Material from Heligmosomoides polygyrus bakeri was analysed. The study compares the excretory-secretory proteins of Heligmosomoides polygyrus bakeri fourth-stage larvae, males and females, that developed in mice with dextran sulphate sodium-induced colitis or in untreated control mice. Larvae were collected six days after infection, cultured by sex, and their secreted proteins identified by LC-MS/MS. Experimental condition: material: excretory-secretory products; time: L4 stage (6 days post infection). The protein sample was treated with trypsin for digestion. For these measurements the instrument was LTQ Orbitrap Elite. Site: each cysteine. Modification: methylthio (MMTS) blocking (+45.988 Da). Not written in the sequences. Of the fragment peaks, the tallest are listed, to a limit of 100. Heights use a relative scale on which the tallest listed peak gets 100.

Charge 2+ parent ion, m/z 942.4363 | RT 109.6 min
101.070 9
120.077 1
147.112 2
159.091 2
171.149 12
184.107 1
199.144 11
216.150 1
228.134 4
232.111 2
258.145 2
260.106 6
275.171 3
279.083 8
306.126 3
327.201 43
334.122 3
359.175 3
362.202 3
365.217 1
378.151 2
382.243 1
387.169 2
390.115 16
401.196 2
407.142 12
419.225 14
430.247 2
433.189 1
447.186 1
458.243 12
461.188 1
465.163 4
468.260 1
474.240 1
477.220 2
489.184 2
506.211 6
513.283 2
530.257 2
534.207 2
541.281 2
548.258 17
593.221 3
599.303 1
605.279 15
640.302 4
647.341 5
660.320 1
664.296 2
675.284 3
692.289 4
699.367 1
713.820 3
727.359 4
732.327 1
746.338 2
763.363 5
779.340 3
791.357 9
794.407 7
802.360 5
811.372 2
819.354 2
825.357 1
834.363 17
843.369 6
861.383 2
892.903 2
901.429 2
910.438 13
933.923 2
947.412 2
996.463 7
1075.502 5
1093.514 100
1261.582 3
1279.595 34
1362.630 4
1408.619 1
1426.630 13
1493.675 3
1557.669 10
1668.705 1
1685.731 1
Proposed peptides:
1) VVQMM[+15.9949]WPSDFVEGSQK - 99%
Modified residues: oxidation on M5; Monoisotopic mass: 1882.8594 Da; Precursor error: -0.7 ppm; Backbone bonds with an ion: 13 of 15; Neutral mass: 1882.858 Da; Residues whose order the peaks leave open: S8-D9, V11-E12
Peak labels: y10 1093.514, b3 327.201, y11 1279.595, y14-H2O^2+ 834.363, b5 605.279, y4 419.225, y12 1426.630, precursor-CH4SO^2+ 910.438, b4 458.243, a2 171.149, QMM[+15.9949] internal 407.142, b2 199.144, y13 1557.669, b6 791.357, imm(Q) 101.070, MM[+15.9949] internal 279.083, y7 794.407, y9 996.463, VQMM[+15.9949] internal 506.211, y14^2+ 843.369, QM internal 260.106, y6 647.341, a6 763.363, y10-H2O 1075.502, y11^2+ 640.302, MM[+15.9949]W internal 465.163, VQ internal 228.134, y12-CH4SO 1362.630, b6-CH4SO 727.359, M[+15.9949]W internal 334.122, M[+15.9949]W-CO internal 306.126, y13-CH4SO 1493.675, QMM[+15.9949]W internal 593.221, y3 362.202, y13^2+ 779.340, y11-H2O 1261.582, VQM internal 359.175, y2 275.171, y12^2+ 713.820, b5-CH4SO 541.281, y14-CH4SO^2+ 811.372, imm(W) 159.091, y1 147.112, QM-CO internal 232.111, y5-H2O 530.257, a4 430.247, y2-NH3 258.145, y15^2+ 892.903, precursor-NH3^2+ 933.923, y14-NH3 1668.705, PSDF internal 447.186, y14 1685.731, y12-H2O 1408.619